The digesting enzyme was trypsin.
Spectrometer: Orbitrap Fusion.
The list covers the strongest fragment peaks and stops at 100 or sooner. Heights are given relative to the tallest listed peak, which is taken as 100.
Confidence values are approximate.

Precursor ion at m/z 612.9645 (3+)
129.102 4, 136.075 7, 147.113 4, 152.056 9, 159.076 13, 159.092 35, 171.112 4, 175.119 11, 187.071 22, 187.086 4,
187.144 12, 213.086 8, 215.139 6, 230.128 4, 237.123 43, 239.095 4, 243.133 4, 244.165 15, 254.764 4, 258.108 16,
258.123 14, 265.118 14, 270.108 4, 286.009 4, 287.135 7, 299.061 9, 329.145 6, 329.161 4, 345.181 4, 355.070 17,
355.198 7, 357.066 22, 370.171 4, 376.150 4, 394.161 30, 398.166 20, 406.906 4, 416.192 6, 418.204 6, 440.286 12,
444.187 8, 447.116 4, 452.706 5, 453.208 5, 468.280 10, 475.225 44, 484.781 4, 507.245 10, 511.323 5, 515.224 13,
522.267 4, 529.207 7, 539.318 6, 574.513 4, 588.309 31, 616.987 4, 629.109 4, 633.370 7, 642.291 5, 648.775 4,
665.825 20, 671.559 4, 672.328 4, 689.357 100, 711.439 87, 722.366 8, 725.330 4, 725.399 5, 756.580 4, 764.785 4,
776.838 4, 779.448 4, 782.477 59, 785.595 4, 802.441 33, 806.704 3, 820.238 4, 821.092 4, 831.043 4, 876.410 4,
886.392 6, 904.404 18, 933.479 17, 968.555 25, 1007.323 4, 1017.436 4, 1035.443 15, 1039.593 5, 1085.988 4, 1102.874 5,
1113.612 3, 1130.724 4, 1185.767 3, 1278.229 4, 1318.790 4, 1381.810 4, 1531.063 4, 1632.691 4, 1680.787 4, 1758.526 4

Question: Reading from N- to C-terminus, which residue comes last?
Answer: Residue: arginine (R).

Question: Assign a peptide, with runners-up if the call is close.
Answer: {"TYELPDGQMITIGNER": "99%"}

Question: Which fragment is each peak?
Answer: immonium Y 136.075, y1 175.119, a2 237.123, b2 265.118, PDG internal 270.108, y2-NH3 287.135, y6^2+ 345.181, b3-H2O 376.150, b3 394.161, PDGQ internal 398.166, y3 418.204, y4 475.225, b4 507.245, y9-H2O^2+ 522.267, PDGQM internal 529.207, y5 588.309, PDGQMI internal 642.291, y12^2+ 665.825, y6-NH3 672.328, y6 689.357, y13^2+ 722.366, y7 802.441, a8 876.410, b8-H2O 886.392, b8 904.404, y8 933.479, b9-H2O 1017.436, b9 1035.443